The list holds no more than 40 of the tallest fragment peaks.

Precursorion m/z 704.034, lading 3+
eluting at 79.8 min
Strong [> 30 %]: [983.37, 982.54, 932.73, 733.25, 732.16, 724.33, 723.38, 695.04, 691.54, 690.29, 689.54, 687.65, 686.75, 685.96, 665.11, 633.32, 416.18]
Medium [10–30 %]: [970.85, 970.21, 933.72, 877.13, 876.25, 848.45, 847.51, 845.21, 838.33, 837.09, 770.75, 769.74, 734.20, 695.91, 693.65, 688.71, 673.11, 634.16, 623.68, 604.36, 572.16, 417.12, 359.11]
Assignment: AVSYMIAQC[Carbamidomethyl]LGAIC[Carbamidomethyl]GVGLVK
ID confidence: 0.90
PTMs: carbamidomethylation on C9 and carbamidomethylation on C14
Molecular formula: C92H156N24O26S3
Calculated monoisotopic mass: 2109.0785 Da
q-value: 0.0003
Residues whose order the peaks leave open: A1-V2, S3-I6, C9-A12, G15-V16
Matched peaks:
- y3+, 359.11
- y4+, 416.18
- y4+ isotope, 417.12
- y6+, 572.16
- y12++, 623.68
- b12++, 633.32
- b6+, 665.11
- y13++, 687.65
- b13++, 690.29
- y14++, 723.38
- y7+, 732.16
- y7+ isotope, 733.25
- b14++, 769.74
- y8+, 845.21
- b17++, 876.25
- b18++, 932.73
- y18++, 970.85
- b19++, 982.54

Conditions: Enzymatic digestion was performed using trypsin. The data were collected using CID fragmentation. MS2 resolution: low (0.5 m/z tolerance).